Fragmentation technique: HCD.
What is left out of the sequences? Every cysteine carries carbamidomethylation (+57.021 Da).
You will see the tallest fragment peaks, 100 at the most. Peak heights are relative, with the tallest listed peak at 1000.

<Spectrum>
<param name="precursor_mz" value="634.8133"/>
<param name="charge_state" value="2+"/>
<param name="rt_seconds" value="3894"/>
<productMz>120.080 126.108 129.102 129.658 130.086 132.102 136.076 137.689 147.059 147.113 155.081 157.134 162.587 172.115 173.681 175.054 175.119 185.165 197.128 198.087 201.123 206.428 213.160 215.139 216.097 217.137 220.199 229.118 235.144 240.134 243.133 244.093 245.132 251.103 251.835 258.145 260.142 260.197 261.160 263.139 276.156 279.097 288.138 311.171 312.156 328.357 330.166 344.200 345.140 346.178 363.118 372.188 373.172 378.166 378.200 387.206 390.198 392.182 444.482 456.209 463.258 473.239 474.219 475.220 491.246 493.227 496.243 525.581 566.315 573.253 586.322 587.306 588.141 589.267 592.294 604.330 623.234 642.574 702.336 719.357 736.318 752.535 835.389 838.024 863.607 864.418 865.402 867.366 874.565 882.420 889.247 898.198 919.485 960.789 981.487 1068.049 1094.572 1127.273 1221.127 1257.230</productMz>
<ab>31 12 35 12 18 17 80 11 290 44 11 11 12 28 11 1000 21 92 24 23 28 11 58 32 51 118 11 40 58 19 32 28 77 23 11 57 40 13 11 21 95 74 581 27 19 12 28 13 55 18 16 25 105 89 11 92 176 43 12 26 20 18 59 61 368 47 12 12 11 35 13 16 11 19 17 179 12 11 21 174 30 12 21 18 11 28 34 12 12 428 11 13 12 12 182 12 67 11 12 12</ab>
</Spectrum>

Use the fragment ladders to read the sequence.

The neutral mass of the precursor (m/z 634.8133, 2+) is 1267.612 Da.

Starting from water plus a proton (19.018), the y series reads from the C-terminus:
y1 147.113: +128.095 = K
y2 276.156: +129.043 = E
y3 390.198: +114.042 = N
y4 491.246: +101.048 = T
y5 604.330: +113.084 = L/I
y6 719.357: +115.027 = D
y7 882.420: +163.063 = Y
y8 981.487: +99.067 = V
y9 1094.572: +113.085 = L/I
Last y -> MH+ (whole peptide): 174.05 = a gap consistent with S + S

b-ion series, N-terminus onward, starting at 1.007 (a proton):
b(n) 175.054: +174.047 = a gap consistent with S + S
b(n) 288.138: +113.084 = L/I
b(n) 387.206: +99.068 = V

Result: {174.047}LVYDLTNEK, incomplete where a mass is shown. I and L are not distinguished.

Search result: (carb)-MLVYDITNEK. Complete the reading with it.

Gap 174.047 -> (carb)-M (174.046)
Its calculated mass is 1267.612 Da, and the precursor gives 1267.612.

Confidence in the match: 0.99
Peak labels:
175.054: b1+
288.138: b2+
882.420: y7+
491.246: y4+
147.059: a1+
981.487: y8+
604.330: y5+
390.198: y3+
719.357: y6+
373.172: y3-NH3+
276.156: y2+
387.206: b3+
185.165: LV-CO internal
378.166: VYD internal
136.076: immonium Y
279.097: YD internal
1094.572: y9+
474.219: y4-NH3+
235.144: VY-CO internal
213.160: LV internal
258.145: y2-H2O+
345.140: TNE internal
216.097: TN internal
493.227: YDIT internal
147.113: y1+
392.182: YDI internal
229.118: DI internal
260.142: a2+
129.102: y1-H2O+
865.402: y7-NH3+
215.139: IT internal
864.418: y7-H2O+
244.093: NE internal
201.123: DI-CO internal
330.166: DIT internal
372.188: y3-H2O+
197.128: IT-H2O internal
251.103: YD-CO internal
198.087: TN-H2O internal
702.336: y6-NH3+
263.139: VY internal
312.156: DIT-H2O internal
130.086: y1-NH3+
473.239: y4-H2O+
587.306: y5-NH3+
586.322: y5-H2O+